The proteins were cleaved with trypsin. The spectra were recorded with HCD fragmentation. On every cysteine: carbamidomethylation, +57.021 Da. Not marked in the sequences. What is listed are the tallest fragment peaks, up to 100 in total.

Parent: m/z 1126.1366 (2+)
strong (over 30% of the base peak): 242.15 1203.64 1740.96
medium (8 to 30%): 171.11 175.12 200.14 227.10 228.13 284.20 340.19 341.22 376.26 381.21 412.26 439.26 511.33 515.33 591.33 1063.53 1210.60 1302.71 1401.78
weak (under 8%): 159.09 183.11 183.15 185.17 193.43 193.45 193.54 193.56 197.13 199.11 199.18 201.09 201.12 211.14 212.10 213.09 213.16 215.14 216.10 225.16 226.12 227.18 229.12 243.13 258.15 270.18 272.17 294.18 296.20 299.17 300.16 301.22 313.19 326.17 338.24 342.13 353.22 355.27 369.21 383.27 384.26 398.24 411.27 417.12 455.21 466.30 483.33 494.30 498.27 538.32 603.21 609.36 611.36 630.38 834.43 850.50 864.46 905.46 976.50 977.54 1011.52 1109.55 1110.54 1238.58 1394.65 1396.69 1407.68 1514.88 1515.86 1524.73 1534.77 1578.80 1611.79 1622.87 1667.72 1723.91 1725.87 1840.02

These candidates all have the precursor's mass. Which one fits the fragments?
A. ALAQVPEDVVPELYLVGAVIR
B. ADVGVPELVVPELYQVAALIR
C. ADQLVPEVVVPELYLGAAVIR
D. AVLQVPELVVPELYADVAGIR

(D)

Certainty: very high
Peak annotations: 1740.96 = y16; 1203.64 = y11; 242.15 = internal LQ; 412.26 = b4; 1302.71 = y12; 284.20 = b3; 515.33 = y5; 171.11 = b2; 439.26 = internal VPEL; 511.33 = b5; 1401.78 = y13; 340.19 = internal PEL; 341.22 = internal VLQ; 175.12 = y1; 227.10 = internal PE; 228.13 = internal QV; 200.14 = internal QV-CO; 538.32 = internal PELVV; 977.54 = y9; 483.33 = a5; 213.16 = internal VL; 1840.02 = y17; 326.17 = internal VPE; 494.30 = b5-NH3; 384.26 = a4; 185.17 = internal VL-CO; 296.20 = internal VVP; 1723.91 = y16-NH3; 864.46 = y8; 850.50 = b8; 199.11 = internal PE-CO; 197.13 = internal VP